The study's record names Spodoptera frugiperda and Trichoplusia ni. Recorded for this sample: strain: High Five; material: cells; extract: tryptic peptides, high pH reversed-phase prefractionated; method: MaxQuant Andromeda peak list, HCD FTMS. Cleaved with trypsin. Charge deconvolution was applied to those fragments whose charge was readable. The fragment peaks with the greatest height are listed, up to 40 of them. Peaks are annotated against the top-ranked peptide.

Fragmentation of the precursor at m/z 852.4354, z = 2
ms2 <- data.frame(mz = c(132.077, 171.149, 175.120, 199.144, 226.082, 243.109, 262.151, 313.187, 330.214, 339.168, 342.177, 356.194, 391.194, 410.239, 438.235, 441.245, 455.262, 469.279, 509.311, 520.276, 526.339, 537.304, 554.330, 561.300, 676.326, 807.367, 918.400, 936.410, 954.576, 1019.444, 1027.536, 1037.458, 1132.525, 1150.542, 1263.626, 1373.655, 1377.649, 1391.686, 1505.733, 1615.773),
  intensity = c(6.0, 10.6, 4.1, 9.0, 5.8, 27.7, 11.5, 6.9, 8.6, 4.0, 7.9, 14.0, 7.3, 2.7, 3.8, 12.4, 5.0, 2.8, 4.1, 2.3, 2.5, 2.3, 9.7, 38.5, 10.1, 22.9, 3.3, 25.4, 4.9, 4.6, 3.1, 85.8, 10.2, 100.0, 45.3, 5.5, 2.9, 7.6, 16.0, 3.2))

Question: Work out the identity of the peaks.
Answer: 175.120 = y1, 262.151 = y2, 391.194 = y3, 561.300 = y5, 676.326 = y6, 807.367 = y7, 936.410 = y8, 1037.458 = y9, 1150.542 = y10, 1263.626 = y11, 1391.686 = y12, 1505.733 = y13, 199.144 = b2, 313.187 = b3, 441.245 = b4, 554.330 = b5, 918.400 = y8-H2O, 1019.444 = y9-H2O, 1132.525 = y10-H2O, 537.304 = b5-NH3, 171.149 = a2, 526.339 = a5, 243.109 = NQ internal, 342.177 = VNQ internal, 356.194 = NQL internal, 455.262 = VNQL internal, 469.279 = NQLL internal

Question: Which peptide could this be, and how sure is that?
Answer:
#1 VVNQLLTEMDGIESR (prob. 99%)

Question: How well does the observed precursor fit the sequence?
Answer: Compared with the calculated m/z (852.4353), the error amounts to +0.2 ppm.

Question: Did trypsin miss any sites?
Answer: There are none.